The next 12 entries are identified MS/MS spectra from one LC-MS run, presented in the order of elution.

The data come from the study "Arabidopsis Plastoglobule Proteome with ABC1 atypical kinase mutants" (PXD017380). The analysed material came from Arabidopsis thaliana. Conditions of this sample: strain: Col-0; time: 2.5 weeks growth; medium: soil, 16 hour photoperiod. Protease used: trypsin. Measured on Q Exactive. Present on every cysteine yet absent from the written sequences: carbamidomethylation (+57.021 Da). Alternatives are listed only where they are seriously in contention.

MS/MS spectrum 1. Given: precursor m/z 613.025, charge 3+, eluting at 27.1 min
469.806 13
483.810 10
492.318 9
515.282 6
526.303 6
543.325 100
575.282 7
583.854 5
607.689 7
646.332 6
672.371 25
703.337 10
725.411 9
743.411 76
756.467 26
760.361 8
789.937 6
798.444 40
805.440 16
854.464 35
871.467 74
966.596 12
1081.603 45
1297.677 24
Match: KLIGKTDPLQAEPGTIR
Confidence in the match: highly likely
Modified residues: none | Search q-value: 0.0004 | Measured neutral mass: 1836.053 Da
Fragment matches:
- 543.325: y5
- 743.411: y7
- 871.467: y8
- 1081.603: y10
- 798.444: y15++
- 756.467: b7
- 672.371: y6
- 1297.677: y12
- 966.596: b9
- 483.810: b9++
- 526.303: y5-NH3
- 789.937: y15-NH3++

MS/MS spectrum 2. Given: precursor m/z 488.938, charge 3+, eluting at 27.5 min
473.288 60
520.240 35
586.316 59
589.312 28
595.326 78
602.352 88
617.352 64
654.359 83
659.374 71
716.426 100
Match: FKEDTKVDEILK
Confidence in the match: highly likely
Modified residues: none | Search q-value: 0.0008 | Measured neutral mass: 1463.792 Da
Fragment matches:
- 716.426: y6
- 595.326: y10++
- 659.374: y11++
- 617.352: y5
- 473.288: y8++
- 586.316: y10-H2O++
- 520.240: b4

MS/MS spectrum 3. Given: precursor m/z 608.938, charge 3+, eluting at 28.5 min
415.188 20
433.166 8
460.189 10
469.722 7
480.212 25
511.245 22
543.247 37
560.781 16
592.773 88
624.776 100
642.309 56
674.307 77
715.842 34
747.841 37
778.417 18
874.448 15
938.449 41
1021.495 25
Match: DNTFVYM[+15.9949]CGLKGM[+15.9949]EK
Confidence in the match: almost certain
Modified residues: oxidation on M7 and oxidation on M13 | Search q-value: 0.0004 | Measured neutral mass: 1823.792 Da
Fragment matches:
- 624.776: y10++
- 592.773: y10-CH4SO++
- 674.307: y11++
- 642.309: y11-CH4SO++
- 938.449: y8
- 543.247: y9++
- 747.841: y12++
- 715.842: y12-CH4SO++
- 480.212: y4
- 511.245: y9-CH4SO++
- 778.417: y7
- 874.448: y8-CH4SO
- 460.189: b4-H2O
- 469.722: y8++

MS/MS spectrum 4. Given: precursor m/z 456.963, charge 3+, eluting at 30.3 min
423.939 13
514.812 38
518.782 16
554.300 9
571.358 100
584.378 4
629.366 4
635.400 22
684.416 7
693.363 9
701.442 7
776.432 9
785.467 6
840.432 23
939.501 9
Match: VKIDLVTGIVRR
Confidence in the match: highly likely
Modified residues: none | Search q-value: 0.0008 | Measured neutral mass: 1367.867 Da
Fragment matches:
- 571.358: y10++
- 514.812: y9++
- 635.400: y11++
- 423.939: y11+++
- 701.442: y6
- 684.416: y6-NH3

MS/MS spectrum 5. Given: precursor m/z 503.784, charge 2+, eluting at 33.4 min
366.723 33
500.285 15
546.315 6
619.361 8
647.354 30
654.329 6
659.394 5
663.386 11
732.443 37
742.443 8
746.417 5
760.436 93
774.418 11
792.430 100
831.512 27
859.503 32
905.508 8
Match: TIERFLVE
Confidence in the match: almost certain
Modified residues: none | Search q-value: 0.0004 | Measured neutral mass: 1005.553 Da
Fragment matches:
- 792.430: y6
- 760.436: b6
- 732.443: a6
- 859.503: b7
- 647.354: b5
- 831.512: a7
- 500.285: b4
- 663.386: y5
- 774.418: y6-H2O
- 905.508: y7
- 619.361: a5

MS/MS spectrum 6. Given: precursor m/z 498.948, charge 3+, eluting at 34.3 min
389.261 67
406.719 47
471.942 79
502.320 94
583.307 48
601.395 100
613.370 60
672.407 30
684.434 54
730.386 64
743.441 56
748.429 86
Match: QKTELFM[+15.9949]VLIEK
Confidence in the match: highly likely
Modified residues: oxidation on M7 | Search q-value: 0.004 | Measured neutral mass: 1493.822 Da
Fragment matches:
- 601.395: y5
- 502.320: y4
- 748.429: y6
- 730.386: b6-NH3
- 684.434: y6-CH4SO
- 583.307: b5-NH3

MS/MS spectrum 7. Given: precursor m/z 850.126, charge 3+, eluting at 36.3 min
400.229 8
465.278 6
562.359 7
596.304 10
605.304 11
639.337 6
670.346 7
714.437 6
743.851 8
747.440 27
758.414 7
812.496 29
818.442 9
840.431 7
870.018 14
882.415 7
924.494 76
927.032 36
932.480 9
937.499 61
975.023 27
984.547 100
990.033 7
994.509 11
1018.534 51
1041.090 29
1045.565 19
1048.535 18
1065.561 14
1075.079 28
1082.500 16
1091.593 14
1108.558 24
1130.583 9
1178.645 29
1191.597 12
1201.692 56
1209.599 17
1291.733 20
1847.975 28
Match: SIAQISTPDGSSLLLQPYDKSSLK
Confidence in the match: highly likely
Modified residues: none | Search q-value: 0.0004 | Measured neutral mass: 2547.356 Da
Fragment matches:
- 924.494: y17++
- 937.499: y8
- 1018.534: y19++
- 1178.645: y10
- 1075.079: y20++
- 1847.975: y17
- 975.023: y18++
- 1291.733: y11
- 1048.535: y9-NH3
- 1065.561: y9
- 818.442: y15++
- 1130.583: y21-NH3++
- 562.359: y5

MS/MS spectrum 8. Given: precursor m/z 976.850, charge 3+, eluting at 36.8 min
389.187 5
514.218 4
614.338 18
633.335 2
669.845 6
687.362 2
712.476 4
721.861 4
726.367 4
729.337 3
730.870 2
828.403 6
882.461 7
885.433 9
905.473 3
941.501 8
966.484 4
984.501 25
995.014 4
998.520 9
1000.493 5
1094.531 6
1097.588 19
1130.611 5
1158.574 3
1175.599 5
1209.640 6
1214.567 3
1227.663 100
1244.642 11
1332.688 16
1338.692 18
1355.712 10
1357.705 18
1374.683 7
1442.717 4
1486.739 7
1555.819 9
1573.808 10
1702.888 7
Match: SKPETGEVIGVFESLQPSDTDLGAKVPK
Confidence in the match: highly likely
Modified residues: none | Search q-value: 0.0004 | Measured neutral mass: 2927.528 Da
Fragment matches:
- 1227.663: y12
- 1097.588: b11
- 1338.692: y13-NH3
- 614.338: y12++
- 1244.642: b12
- 1355.712: y13
- 1573.808: b15
- 1555.819: y15
- 998.520: b10
- 941.501: b9
- 828.403: b8
- 669.845: y13-NH3++
- 1209.640: y12-H2O
- 1130.611: y11
- 1442.717: b14-H2O
- 712.476: y7
- 721.861: b14-H2O++
- 514.218: internal PETGE
- 729.337: b7
- 687.362: b13++
- 730.870: b14++

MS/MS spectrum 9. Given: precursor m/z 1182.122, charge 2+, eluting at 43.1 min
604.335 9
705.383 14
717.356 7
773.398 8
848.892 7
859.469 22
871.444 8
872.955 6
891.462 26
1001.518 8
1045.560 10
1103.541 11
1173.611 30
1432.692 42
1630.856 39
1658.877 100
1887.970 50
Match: GLSVSSDTRAEISELITQLESK
Confidence in the match: highly likely
Modified residues: none | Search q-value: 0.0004 | Measured neutral mass: 2362.229 Da
Fragment matches:
- 1658.877: b16
- 1887.970: b18
- 1432.692: b14
- 1173.611: precursor-NH3++
- 859.469: y15++
- 705.383: y6
- 1103.541: b11
- 604.335: y5
- 871.444: b17-H2O++
- 773.398: b15++

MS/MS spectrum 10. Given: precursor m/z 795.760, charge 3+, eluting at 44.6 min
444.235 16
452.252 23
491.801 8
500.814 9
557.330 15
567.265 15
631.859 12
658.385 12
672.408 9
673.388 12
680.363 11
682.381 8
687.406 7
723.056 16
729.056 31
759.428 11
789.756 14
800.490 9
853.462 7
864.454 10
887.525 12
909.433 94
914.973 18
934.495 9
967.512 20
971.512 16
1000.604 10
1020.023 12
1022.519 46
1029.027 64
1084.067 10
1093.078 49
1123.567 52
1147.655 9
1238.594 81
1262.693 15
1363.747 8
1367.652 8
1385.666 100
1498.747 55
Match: SLKDLTTKLFDTIDNLDYAAK
Confidence in the match: almost certain
Modified residues: none | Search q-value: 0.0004 | Measured neutral mass: 2384.258 Da
Fragment matches:
- 1385.666: y12
- 909.433: y8
- 1238.594: y11
- 1029.027: y18++
- 1498.747: y13
- 1123.567: y10
- 1093.078: y19++
- 1022.519: y9
- 729.056: y19+++
- 452.252: y4
- 967.512: b17++
- 914.973: y16++
- 971.512: y17++
- 1262.693: b11
- 557.330: b5
- 789.756: precursor-H2O+++
- 658.385: b6
- 887.525: b8
- 1020.023: y18-H2O++
- 631.859: b11++
- 680.363: y6
- 759.428: b7
- 1000.604: b9
- 864.454: y15++
- 1084.067: y19-H2O++
- 500.814: b9++
- 1363.747: b12
- 682.381: b12++
- 1367.652: y12-H2O
- 491.801: b9-H2O++
- 853.462: b15++

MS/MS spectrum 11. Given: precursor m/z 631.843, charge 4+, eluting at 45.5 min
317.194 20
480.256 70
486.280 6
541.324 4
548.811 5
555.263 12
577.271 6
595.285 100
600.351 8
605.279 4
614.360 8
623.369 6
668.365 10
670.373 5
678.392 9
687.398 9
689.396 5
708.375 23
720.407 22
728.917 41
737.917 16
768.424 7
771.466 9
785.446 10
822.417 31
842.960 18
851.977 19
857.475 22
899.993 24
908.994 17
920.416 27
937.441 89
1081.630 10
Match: QSLKDLTAKLFQTIDNLDYAAR
Confidence in the match: highly likely
Modified residues: none | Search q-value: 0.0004 | Measured neutral mass: 2523.343 Da
Fragment matches:
- 595.285: y5
- 937.441: y8
- 480.256: y4
- 728.917: b13-H2O++
- 822.417: y7
- 920.416: y8-NH3
- 899.993: b16-H2O++
- 708.375: y6
- 857.475: b8
- 317.194: y3
- 851.977: b15++
- 842.960: b15-H2O++
- 908.994: b16++
- 737.917: b13++
- 668.365: b6-NH3
- 785.446: b14-H2O++
- 1081.630: b10-NH3
- 687.398: b12++
- 678.392: b12-H2O++
- 614.360: b11-H2O++
- 768.424: b7-H2O
- 623.369: b11++
- 577.271: y5-H2O
- 541.324: b10-NH3++

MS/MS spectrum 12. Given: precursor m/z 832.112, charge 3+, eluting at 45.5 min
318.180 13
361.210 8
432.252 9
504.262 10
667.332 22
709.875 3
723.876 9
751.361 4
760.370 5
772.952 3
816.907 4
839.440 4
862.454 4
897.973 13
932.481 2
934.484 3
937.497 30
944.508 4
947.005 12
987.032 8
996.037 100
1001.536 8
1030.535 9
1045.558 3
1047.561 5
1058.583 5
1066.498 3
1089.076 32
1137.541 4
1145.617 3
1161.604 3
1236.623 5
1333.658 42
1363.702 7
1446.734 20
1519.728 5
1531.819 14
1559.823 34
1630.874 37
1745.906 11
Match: GFIWPVAAYREFLNGDLIAKDV
Confidence in the match: highly likely
Modified residues: none | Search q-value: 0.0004 | Measured neutral mass: 2493.314 Da
Fragment matches:
- 996.037: y18++
- 1089.076: y19++
- 897.973: y16++
- 318.180: b3
- 504.262: b4
- 432.252: y4
- 987.032: y18-H2O++
- 361.210: y3
- 944.508: y9
- 862.454: y15++
- 1145.617: y20++